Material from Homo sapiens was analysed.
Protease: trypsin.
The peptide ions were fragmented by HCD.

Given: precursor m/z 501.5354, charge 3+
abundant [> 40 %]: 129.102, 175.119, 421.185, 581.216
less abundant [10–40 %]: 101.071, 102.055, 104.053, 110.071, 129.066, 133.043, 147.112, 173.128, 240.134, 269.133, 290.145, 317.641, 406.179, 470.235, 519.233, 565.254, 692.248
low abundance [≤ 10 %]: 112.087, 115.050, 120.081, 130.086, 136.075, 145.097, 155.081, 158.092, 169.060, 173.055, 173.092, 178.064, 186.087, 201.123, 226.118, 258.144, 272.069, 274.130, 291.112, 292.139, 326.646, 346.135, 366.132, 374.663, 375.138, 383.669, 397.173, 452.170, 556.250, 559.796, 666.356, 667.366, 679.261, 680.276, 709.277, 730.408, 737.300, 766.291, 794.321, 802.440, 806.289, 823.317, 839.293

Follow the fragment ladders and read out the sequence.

At charge 3+, a precursor m/z of 501.5354 gives a neutral mass of 1501.584 Da.

y series, read from the C-terminus, beginning at water plus a proton (19.018):
y1 175.119: +156.101 = R
y2 290.145: +115.026 = D
y3 421.185: +131.040 = M
y4 581.216: +160.031 = C(+57.02)
y5 709.277: +128.061 = Q
y6 766.291: +57.014 = G
y7 823.317: +57.026 = G
Delta mass, final y ion to intact peptide (MH+): 679.27 = unidentified residues

b series read N-terminus first; origin at a proton (1.007):
b2 155.081: +154.074 = a gap, perhaps G + P
b3 292.139: +137.058 = H
b4 452.170: +160.031 = C(+57.02)
b5 565.254: +113.084 = L/I
b6 680.276: +115.022 = a gap consistent with D
b7 737.300: +57.024 = G
b8 794.321: +57.021 = G

Putting the steps together: <gap 154.074>HC(+57.02)L<gap 115.022>GGQC(+57.02)MDR. This is not a full sequence. L = Leu or Ile.

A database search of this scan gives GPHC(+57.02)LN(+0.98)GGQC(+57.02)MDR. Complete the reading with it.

GP accounts for the 154.074 gap (calc. 154.074).
N(+0.98) accounts for the 115.022 gap (calc. 115.027).
The whole peptide comes to 1501.586 Da, against 1501.584 measured.

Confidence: near certain
Ion assignments:
  175.119 y_1+ +R
  290.145 y_2+ +D
  421.185 y_3+ +M
  581.216 y_4+ +C(+57.02)
  291.112 y_4++
  709.277 y_5+ +Q
  766.291 y_6+ +G
  823.317 y_7+ +G
  155.081 b_2+ +GP
  292.139 b_3+ +H
  452.170 b_4+ +C(+57.02)
  565.254 b_5+ +L
  680.276 b_6+ +N(+0.98)
  737.300 b_7+ +G
  794.321 b_8+ +G
  158.092 y_1-NH3+
  692.248 y_5-NH3+
  346.135 y_5-H2O++
  375.138 y_6-NH3++
  806.289 y_7-NH3+
  274.130 b_3-H2O+
  115.050 internal GG
  173.055 internal N(+0.98)G
  186.087 internal GQ
  101.071 Imm-Q
  104.053 Imm-M
  110.071 Imm-H
  112.087 Imm-R-NH3
  133.043 Imm-C(cam)